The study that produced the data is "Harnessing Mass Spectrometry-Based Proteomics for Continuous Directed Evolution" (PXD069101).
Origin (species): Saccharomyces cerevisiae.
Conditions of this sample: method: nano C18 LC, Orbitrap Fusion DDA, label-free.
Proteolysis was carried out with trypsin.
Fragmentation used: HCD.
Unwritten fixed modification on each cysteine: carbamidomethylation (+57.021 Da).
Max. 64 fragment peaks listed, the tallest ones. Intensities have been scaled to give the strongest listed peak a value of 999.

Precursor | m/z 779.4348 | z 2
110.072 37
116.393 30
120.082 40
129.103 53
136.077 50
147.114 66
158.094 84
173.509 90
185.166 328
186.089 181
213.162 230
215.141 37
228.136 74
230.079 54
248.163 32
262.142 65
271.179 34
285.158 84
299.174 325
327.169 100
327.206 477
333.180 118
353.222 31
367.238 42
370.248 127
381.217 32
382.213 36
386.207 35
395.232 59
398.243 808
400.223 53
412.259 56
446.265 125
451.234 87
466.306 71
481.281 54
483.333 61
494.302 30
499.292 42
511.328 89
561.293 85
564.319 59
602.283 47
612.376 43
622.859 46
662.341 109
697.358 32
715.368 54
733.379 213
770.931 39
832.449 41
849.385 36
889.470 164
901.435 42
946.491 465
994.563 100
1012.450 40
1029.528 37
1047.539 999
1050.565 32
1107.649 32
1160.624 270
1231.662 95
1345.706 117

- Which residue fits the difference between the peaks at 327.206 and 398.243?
  The gap amounts to 71.037; the matching residue is alanine (A) at residue mass 71.037.

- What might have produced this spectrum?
  VINAITGGVATDIADK, probability 0.99

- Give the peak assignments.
  147.114: y1; 262.142: y2; 333.180: y3; 446.265: y4; 561.293: y5; 662.341: y6; 733.379: y7; 832.449: y8; 889.470: y9; 946.491: y10; 1047.539: y11; 1160.624: y12; 1231.662: y13; 1345.706: y14; 213.162: b2; 327.206: b3; 398.243: b4; 511.328: b5; 612.376: b6; 129.103: y1-H2O; 715.368: y7-H2O; 1029.528: y11-H2O; 381.217: b4-NH3; 494.302: b5-NH3; 185.166: a2; 370.248: a4; 483.333: a5; 158.094: int NA-CO; 186.089: int NA; 215.141: int IT; 228.136: int IN; 285.158: int GGVA; 299.174: int INA; 400.223: int NAIT; 412.259: int INAI